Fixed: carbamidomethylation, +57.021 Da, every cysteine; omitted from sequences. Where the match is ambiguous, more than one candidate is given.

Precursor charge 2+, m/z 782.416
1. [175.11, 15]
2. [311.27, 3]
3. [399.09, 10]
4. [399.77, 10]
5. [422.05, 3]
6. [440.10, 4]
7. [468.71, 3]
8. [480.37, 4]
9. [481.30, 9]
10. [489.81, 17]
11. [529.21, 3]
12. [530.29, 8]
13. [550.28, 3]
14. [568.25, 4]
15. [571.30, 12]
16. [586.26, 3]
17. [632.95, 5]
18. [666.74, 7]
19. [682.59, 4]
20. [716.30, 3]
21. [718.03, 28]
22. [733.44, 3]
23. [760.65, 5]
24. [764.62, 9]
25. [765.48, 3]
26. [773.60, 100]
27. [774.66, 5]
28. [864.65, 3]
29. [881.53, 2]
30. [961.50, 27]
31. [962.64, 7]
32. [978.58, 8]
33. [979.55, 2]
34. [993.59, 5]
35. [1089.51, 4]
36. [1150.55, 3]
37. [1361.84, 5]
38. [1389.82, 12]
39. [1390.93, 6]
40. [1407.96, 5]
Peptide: EAVGTQPPGRPLGER
Confidence in the match: very high, 99%
Competing matches: nothing close
Molecular formula: C66H110N22O22
Monoisotopic mass: 1562.8165 Da
Bonds covered: 7 of 14
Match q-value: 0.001
Protein: Uncharacterized protein (BK022_25330, A0A1S1P0F8)
Species: Methylorubrum extorquens
Observed mass: 1562.817 Da
Peaks accounted for: 175.11 y1, 440.10 b5-H2O, 489.81 y9^2, 568.25 b6-H2O, 571.30 y5, 586.26 b6, 632.95 y12^2, 682.59 y13^2, 718.03 y14^2, 773.60 precursor-H2O^2, 881.53 y8, 961.50 y9-NH3, 962.64 y9-NH3 M+1, 978.58 y9, 979.55 y9 M+1, 993.59 b10, 1089.51 y10-NH3, 1389.82 b14, 1390.93 b14 M+1

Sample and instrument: Source organism: Methylorubrum extorquens PA1. Sample details: strain: PA1; material: bacterial cells; setting: in planta (Arabidopsis thaliana phyllosphere). Enzyme used for proteolysis: trypsin. The spectra come from Orbitrap Fusion, and fragmentation was by HCD. Fragment tolerance: 0.5 m/z.